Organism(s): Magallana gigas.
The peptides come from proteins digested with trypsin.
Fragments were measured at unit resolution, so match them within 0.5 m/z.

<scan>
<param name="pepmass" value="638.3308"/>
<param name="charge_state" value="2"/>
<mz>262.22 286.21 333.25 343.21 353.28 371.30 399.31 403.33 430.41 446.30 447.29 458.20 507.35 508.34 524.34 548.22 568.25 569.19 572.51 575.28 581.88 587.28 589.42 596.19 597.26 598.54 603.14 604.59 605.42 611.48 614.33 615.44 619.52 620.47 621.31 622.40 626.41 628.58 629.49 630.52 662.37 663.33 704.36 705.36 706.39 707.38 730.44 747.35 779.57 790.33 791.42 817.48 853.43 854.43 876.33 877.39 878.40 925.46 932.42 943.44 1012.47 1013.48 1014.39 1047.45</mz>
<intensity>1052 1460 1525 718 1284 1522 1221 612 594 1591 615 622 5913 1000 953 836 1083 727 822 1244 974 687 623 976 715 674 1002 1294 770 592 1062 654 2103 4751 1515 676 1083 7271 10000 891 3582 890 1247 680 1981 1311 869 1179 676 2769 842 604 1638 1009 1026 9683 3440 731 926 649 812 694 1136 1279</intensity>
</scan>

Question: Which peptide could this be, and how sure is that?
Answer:
1. LDGLSQSELASR - 99%

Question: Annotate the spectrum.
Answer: y2 262.22, b3 286.21, y3 333.25, a4 371.30, b4 399.31, y4 446.30, y4 13C 447.29, a5 458.20, y10^2+ 524.34, y5 575.28, y11^2+ 581.88, b6-H2O 596.19, b6 614.33, parent-H2O^2+ 629.49, y6 662.37, y6 13C 663.33, y7 790.33, y7 13C 791.42, y8 877.39, y8 13C 878.40, b9-H2O 925.46, b9 943.44, b10 1014.39, y10 1047.45

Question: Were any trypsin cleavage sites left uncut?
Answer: None were missed.